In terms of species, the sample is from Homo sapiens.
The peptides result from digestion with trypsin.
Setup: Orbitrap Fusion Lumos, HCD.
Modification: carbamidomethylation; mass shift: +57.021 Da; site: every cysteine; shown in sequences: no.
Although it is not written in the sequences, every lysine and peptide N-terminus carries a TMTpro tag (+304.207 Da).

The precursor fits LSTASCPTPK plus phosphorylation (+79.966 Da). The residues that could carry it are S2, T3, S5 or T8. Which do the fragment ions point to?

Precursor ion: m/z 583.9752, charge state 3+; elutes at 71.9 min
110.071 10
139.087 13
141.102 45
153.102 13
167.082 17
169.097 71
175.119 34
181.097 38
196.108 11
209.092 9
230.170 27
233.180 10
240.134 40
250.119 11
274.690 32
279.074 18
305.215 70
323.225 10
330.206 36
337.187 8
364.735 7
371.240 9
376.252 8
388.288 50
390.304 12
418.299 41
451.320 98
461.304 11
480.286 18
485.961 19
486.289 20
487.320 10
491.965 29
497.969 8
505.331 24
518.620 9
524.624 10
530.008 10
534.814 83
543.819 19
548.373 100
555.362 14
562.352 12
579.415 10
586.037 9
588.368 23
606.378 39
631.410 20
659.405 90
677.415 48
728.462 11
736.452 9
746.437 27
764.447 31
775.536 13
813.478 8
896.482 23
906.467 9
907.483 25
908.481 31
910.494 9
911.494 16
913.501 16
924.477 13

The peptide is LSTASCPT(ph)PK, with the modification on T8. The ions b5 at 764.447 and b6 at 924.477 fit T8 and not S5. b3 at 606.378, b4 at 677.415 and b5 at 764.447 can be explained by T8 but not by T3. Localization to T8 is in line with b3 at 606.378, b4 at 677.415 and b5 at 764.447; localization to S2 is not.

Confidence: high, 99%
Ions assigned: 274.690 -> y2++, 305.215 -> tag ion, 364.735 -> y4-H3PO4++, 390.304 -> a1, 418.299 -> b1, 451.320 -> y1, 487.320 -> b2-H2O, 505.331 -> b2, 548.373 -> y2, 588.368 -> b3-H2O, 606.378 -> b3, 631.410 -> y3-H3PO4, 659.405 -> b4-H2O, 677.415 -> b4, 728.462 -> y4-H3PO4, 736.452 -> a5, 746.437 -> b5-H2O, 764.447 -> b5, 896.482 -> a6, 906.467 -> b6-H2O, 924.477 -> b6